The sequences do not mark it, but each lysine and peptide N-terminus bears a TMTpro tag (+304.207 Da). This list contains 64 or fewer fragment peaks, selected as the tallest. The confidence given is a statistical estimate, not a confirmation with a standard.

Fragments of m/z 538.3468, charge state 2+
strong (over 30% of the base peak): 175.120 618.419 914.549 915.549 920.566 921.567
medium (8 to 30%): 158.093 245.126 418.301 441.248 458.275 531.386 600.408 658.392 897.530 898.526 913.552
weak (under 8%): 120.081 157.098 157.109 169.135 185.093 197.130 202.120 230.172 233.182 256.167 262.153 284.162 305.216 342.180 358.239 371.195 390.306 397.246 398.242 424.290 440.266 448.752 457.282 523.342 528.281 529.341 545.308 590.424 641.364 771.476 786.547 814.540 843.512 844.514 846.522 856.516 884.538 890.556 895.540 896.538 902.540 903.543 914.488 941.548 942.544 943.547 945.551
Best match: LLSPVSR, probability 95%
Mass error: +6.4 ppm
Cleavages seen: 5 of 6
Observed mass: 1074.679 Da
Peak annotations: 157.109 y1-H2O | 158.093 y1-NH3 | 175.120 y1 | 245.126 y2-NH3 | 262.153 y2 | 284.162 internal SPV | 305.216 intact tag | 371.195 internal SPVS | 390.306 a1 | 397.246 internal LSPV | 418.301 b1 | 440.266 y4-H2O | 441.248 y4-NH3 | 458.275 y4 | 528.281 y5-NH3 | 529.341 precursor-H2O^2 | 531.386 b2 | 545.308 y5 | 590.424 a3 | 600.408 b3-H2O | 618.419 b3 | 641.364 y6-NH3 | 658.392 y6 | 786.547 a5 | 814.540 b5

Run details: Species: Mus musculus. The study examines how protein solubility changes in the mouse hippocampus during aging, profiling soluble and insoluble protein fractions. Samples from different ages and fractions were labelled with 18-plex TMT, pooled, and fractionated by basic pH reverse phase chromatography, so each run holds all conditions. The sample: run type: fraction series; material: hippocampus; fraction: 12. Protease used: trypsin. The fragmentation method was HCD, and the measurements were made on Orbitrap Exploris 480.